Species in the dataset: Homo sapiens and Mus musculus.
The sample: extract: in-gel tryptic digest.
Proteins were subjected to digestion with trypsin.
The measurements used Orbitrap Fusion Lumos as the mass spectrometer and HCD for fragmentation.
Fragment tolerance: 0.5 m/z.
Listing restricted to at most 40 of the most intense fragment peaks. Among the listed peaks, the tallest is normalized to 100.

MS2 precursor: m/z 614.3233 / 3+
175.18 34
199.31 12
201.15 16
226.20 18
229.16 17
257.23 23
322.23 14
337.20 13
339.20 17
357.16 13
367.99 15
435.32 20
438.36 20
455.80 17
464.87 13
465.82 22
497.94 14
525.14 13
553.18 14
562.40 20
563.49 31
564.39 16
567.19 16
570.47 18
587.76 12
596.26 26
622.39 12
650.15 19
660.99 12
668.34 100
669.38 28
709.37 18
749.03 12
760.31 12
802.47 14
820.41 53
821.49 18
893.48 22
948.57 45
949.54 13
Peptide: TPLQLDPQQEQQLFR (prob. 99%)
Molecular formula: C81H129N23O26
Matched intensity: 53%
Measured neutral mass: 1839.948 Da
Order not fixed by the main ion series: T1-D6, P7-Q8, E10-Q11
Peaks accounted for: 175.18 is y1, 322.23 is y2, 435.32 is y3, 563.49 is y4, 820.41 is y6, 948.57 is y7, 668.34 is b6, 893.48 is b8, 760.31 is b13^2+, 802.47 is y6-H2O, 465.82 is y7-H2O^2+, 438.36 is b8-H2O^2+, 669.38 is b6 13C, 821.49 is y6 13C, 949.54 is y7 13C